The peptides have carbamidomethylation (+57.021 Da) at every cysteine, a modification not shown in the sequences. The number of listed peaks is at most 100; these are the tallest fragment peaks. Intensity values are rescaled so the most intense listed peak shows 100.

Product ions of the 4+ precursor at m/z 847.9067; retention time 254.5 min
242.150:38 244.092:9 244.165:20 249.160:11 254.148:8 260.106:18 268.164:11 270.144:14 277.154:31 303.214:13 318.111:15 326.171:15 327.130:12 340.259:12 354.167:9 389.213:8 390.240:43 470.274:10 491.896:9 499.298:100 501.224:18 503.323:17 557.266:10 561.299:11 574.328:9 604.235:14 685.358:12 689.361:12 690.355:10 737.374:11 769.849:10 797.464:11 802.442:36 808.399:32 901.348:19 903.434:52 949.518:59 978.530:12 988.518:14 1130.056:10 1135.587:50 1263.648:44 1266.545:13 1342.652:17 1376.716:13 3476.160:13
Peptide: DAMQYASESKDTELAEELLQWFLQEEKR as its M+1 isotope (confidence 0.90)
Mods: none
Theoretical neutral mass: 3386.5977 Da
Matched intensity: 26%
Bond coverage: 8 of 27
Protein match: Clathrin heavy chain 1 (CLTC, Q00610)
Species: Homo sapiens
Precursor neutral mass: 3387.598 Da (M+1 peak)
Order taken from the database: D1-M3, Q4-L19, K27-R28
Fragment assignments: 949.52 y7, 1135.59 y8, 1263.65 y9, 802.44 y6, 318.11 b3, 303.21 y2, 689.36 y5, 561.30 y4

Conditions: Source species: Homo sapiens. Sample conditions: material: colon mucosa biopsy; clinical group: rheumatoid arthritis, gastrointestinal healthy; method: label-free LC-MS/MS, Q Exactive Plus, positive DDA. The proteins were cleaved with trypsin. The fragments were produced by HCD.